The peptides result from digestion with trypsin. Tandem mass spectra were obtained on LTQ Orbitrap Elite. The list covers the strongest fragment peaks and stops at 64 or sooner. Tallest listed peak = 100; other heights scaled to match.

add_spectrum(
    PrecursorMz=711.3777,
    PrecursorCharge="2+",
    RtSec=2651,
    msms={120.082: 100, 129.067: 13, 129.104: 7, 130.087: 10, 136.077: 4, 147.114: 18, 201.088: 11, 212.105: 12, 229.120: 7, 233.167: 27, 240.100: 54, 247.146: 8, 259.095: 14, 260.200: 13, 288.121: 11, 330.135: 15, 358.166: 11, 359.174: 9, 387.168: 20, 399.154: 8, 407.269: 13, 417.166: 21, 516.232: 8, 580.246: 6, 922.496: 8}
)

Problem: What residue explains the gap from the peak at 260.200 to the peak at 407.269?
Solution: They sit 147.069 apart, and that matches phenylalanine (F) (residue mass 147.068).

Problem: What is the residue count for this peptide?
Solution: Peptide length = 12 residues.

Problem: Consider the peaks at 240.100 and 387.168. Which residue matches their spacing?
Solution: Gap of 147.068 observed, consistent with residue mass 147.068 for phenylalanine (F).

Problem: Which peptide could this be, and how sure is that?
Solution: (-17.03)-QQFLSAEEVFIK
Match confidence: high, 99%

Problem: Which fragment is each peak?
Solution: 147.11 is y1, 260.20 is y2, 407.27 is y3, 922.50 is y8, 240.10 is b2, 387.17 is b3, 129.10 is y1-H2O, 130.09 is y1-NH3, 212.11 is a2, 359.17 is a3, 201.09 is internal-AE, 229.12 is internal-EV, 247.15 is internal-VF, 259.10 is internal-EE, 288.12 is internal-SAE, 330.14 is internal-AEE, 358.17 is internal-EEV, 417.17 is internal-SAEE, 120.08 is Imm-F

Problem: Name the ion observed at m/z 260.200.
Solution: The peak at m/z 260.200 is assigned to y2, which represents the last 2 residues (IK), charge 1+.

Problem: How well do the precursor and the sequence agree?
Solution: Computed m/z 711.3692, giving +12.0 ppm error.

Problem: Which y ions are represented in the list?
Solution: y1, y2, y3 and y8.